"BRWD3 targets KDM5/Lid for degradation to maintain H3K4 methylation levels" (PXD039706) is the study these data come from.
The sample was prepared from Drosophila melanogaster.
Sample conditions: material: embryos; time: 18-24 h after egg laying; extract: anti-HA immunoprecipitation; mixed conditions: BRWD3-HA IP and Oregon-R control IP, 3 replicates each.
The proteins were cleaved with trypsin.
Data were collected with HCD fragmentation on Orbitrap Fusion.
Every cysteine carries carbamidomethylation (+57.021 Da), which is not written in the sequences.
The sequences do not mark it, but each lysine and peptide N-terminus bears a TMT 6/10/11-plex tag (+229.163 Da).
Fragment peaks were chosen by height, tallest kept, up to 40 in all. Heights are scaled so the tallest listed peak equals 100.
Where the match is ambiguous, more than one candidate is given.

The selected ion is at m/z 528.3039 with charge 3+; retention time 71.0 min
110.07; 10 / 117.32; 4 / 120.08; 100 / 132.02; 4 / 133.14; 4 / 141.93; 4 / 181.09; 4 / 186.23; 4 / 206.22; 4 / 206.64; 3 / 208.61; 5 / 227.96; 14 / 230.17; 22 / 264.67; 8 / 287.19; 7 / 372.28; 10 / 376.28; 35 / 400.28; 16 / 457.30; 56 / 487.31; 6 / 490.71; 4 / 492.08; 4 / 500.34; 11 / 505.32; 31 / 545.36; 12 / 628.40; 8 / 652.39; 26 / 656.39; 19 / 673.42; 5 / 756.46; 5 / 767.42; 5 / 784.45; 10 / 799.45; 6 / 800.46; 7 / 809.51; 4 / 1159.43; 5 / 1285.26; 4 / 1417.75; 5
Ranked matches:
* GIGAQQFFEK	very high
Modifications: only the fixed ones
Chemical formula: C68[13C]8H117N15[15N]2O19
Error: -1.4 ppm
Cleavages seen: 8 of 9
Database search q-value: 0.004
Precursor neutral mass: 1581.890 Da
Order taken from the database: A4-Q5
Fragment assignments:
110.07; 10 [unassigned] / 117.32; 4 [unassigned] / 120.08; 100 [F immonium] / 132.02; 4 [unassigned] / 133.14; 4 [unassigned] / 141.93; 4 [unassigned] / 181.09; 4 [unassigned] / 186.23; 4 [unassigned] / 206.22; 4 [unassigned] / 206.64; 3 [unassigned] / 208.61; 5 [unassigned] / 227.96; 14 [unassigned] / 230.17; 22 [whole tag] / 264.67; 8 [unassigned] / 287.19; 7 [b1] / 372.28; 10 [a2] / 376.28; 35 [y1] / 400.28; 16 [b2] / 457.30; 56 [b3] / 487.31; 6 [y2-H2O] / 490.71; 4 [unassigned] / 492.08; 4 [unassigned] / 500.34; 11 [unassigned] / 505.32; 31 [y2] / 545.36; 12 [unassigned] / 628.40; 8 [a5] / 652.39; 26 [y3] / 656.39; 19 [b5] / 673.42; 5 [unassigned] / 756.46; 5 [a6] / 767.42; 5 [b6-NH3] / 784.45; 10 [b6] / 799.45; 6 [y4] / 800.46; 7 [unassigned] / 809.51; 4 [unassigned] / 1159.43; 5 [unassigned] / 1285.26; 4 [unassigned] / 1417.75; 5 [unassigned]